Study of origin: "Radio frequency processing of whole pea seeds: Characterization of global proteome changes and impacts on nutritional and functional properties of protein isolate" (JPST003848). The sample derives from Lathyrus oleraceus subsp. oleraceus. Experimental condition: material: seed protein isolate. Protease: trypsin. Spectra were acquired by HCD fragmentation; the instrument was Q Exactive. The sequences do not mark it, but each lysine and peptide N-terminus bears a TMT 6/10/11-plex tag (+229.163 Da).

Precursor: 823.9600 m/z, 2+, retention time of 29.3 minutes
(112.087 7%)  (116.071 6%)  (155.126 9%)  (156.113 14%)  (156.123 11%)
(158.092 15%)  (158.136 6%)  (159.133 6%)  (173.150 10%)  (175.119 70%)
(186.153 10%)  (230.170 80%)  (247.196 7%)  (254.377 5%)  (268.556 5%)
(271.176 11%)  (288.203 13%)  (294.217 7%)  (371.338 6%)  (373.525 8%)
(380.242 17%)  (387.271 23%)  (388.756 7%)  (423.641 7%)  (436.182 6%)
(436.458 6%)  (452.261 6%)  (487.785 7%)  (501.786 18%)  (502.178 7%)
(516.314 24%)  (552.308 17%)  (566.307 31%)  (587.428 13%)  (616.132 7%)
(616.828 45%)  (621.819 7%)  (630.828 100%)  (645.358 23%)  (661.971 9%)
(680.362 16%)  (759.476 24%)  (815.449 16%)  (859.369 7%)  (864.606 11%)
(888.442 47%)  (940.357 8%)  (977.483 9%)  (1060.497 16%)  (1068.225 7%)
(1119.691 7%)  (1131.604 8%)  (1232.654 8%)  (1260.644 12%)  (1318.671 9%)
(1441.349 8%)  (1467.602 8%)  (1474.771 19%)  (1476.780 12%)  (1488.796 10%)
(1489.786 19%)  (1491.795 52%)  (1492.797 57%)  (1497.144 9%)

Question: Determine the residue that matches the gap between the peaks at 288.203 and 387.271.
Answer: A gap of 99.068 fits valine (V), residue mass 99.068.

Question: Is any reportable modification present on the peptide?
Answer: Affirmative: deamidation on N3.

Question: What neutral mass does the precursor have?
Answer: Taking the proton mass 1.00728 off the m/z and then multiplying by 2 gives 1645.905 Da.

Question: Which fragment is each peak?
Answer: 175.119 y1 +R, 288.203 y2 +I, 387.271 y3 +V, 516.314 y4 +E, 645.358 y5 +E, 888.442 y7 +NE, 1060.497 y9 +GN[Deamidated], 587.428 b1 +K, 759.476 b3 +GN[Deamidated], 501.786 b5++ +NE, 1131.604 b6 +E, 566.307 b6++, 1260.644 b7 +E, 630.828 b7++, 680.362 b8++ +V, 158.092 y1-NH3, 271.176 y2-NH3, 621.819 b7-H2O++, 1232.654 a7, 815.449 precursor-NH3++, 502.178 int. NEEE, 112.087 immonium R-NH3, 230.170 whole tag

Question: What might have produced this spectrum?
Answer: KGN[Deamidated]NEEEVIR [99%]

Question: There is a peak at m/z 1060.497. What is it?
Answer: The annotation at m/z 1060.497 is y9, which stands for the last 9 residues (GNNEEEVIR), charge 1+.

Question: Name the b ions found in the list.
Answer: b1, b3, b5, b6, b7 and b8.

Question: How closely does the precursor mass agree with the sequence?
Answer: The m/z should be 823.9593 in theory, so the error is +0.8 ppm.